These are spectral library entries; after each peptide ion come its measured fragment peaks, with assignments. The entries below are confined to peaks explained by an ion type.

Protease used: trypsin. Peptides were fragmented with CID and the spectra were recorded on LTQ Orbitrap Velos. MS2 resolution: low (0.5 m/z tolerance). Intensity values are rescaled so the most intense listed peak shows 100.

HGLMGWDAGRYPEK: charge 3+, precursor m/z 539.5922
410.85	63	y7^2
496.29	10	b5
589.91	9	y10^2
623.02	27	b11^2
655.60	24	y11^2
664.34	16	b6-18
674.39	13	y5-18
712.08	32	y12^2
736.01	100	b13^2
740.63	87	y13^2
749.45	13	y6
797.37	32	b7
798.39	9	b7 M+1
820.54	10	y7
Confidence in the match: near certain, 99%

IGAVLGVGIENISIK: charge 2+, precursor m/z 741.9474
242.13	3	b3
313.24	6	a4
341.19	11	b4
347.25	8	y3
426.34	5	a5
454.32	10	b5
511.34	7	b6
574.40	8	y5
610.46	23	b7
611.46	3	b7 M+1
621.48	5	y12^2
649.44	8	b8-18
667.49	9	b8
703.45	18	y6
704.47	4	y6 M+1
732.82	12	p-18^2
780.58	7	b9
816.56	17	y7
817.57	4	y7 M+1
873.55	100	y8
874.57	21	y8 M+1
909.61	7	b10
972.66	23	y9
973.59	4	y9 M+1
1023.75	4	b11
1029.67	85	y10
1030.66	23	y10 M+1
1136.71	17	b12
1137.75	6	b12 M+1
1142.72	37	y11
1143.75	10	y11 M+1
1336.79	5	b14
Confidence in the match: near certain, 99%